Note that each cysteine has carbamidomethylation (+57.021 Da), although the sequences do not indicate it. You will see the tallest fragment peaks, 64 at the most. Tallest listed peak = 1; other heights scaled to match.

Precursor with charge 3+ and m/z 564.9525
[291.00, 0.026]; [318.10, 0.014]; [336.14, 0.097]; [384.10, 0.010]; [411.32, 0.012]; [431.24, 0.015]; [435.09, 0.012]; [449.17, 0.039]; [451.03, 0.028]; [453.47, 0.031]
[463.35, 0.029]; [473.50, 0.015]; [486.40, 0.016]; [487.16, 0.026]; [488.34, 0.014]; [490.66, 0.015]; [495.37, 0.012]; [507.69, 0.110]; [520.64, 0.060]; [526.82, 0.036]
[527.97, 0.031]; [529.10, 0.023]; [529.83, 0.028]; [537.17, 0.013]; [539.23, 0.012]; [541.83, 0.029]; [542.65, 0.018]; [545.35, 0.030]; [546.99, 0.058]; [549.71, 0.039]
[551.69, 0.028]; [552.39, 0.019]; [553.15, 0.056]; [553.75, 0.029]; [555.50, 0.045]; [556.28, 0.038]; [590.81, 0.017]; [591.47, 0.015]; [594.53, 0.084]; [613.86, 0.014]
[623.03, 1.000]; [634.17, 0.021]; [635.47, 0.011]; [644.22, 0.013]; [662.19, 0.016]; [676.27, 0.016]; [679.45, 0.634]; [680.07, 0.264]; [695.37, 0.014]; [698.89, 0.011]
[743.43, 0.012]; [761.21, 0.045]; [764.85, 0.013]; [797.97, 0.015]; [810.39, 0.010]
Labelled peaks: 336.14 = b3, 449.17 = b4, 463.35 = y9²⁺, 507.69 = y14³⁺, 594.53 = y11²⁺, 623.03 = y12²⁺, 679.45 = y13²⁺
Best match: DGYLGM(ox)DGALQGPVKR [near certain, 99%]
PTMs: oxidation on M6
Calculated monoisotopic mass: 1691.8301 Da
Backbone bonds with an ion: 5 of 15
Protein: Trans sialidase, putative (Tb05.29K2.440, Q57VW9)
Location: 485-500

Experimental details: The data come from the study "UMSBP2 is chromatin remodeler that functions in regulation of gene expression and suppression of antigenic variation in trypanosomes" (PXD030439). Sample source (organism): Trypanosoma brucei. Digested with trypsin. Fragmentation was carried out by CID, with LTQ Orbitrap as the instrument. Fragment masses are of low resolution, good to about 0.5 m/z.